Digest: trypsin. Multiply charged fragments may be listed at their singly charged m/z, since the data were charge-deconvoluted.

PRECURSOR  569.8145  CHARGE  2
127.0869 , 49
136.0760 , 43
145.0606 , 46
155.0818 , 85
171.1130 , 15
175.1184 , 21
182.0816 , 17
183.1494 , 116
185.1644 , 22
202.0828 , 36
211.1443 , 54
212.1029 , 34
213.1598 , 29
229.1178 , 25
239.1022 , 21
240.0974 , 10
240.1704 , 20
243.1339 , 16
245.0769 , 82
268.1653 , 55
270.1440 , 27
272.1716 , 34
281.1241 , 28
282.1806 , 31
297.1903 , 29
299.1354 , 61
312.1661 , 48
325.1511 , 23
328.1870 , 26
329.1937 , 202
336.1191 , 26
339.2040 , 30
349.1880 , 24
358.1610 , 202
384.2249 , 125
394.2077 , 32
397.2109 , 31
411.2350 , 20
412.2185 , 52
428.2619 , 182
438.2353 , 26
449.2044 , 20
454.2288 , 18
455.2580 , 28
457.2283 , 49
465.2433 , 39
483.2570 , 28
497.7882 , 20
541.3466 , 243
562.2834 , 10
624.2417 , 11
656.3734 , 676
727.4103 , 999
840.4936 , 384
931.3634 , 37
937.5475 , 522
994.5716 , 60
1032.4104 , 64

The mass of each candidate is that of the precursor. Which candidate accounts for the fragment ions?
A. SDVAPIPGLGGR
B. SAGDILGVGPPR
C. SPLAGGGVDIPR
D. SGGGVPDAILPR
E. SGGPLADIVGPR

Answer: E

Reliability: 99%
Ion assignments: 727.4103 is y7; 656.3734 is y6; 937.5475 is y9; 840.4936 is y8; 541.3466 is y5; 329.1937 is y3; 428.2619 is y4; 384.2249 is a5; 183.1494 is PL-CO internal; 155.0818 is GP internal; 299.1354 is b4; 994.5716 is y10; 268.1653 is GPL internal; 211.1443 is PL internal; 412.2185 is b5; 127.0869 is GP-CO internal; 312.1661 is y3-NH3; 145.0606 is b2; 465.2433 is b6-H2O; 202.0828 is b3; 212.1029 is GGP internal; 272.1716 is y2; 394.2077 is b5-H2O; 282.1806 is PLA internal; 397.2109 is PLAD internal; 339.2040 is GPLA internal; 213.1598 is IV internal; 281.1241 is b4-H2O; 483.2570 is b6; 328.1870 is DIV internal; 229.1178 is DI internal; 185.1644 is IV-CO internal; 175.1184 is y1; 411.2350 is y4-NH3; 497.7882 is y10²⁺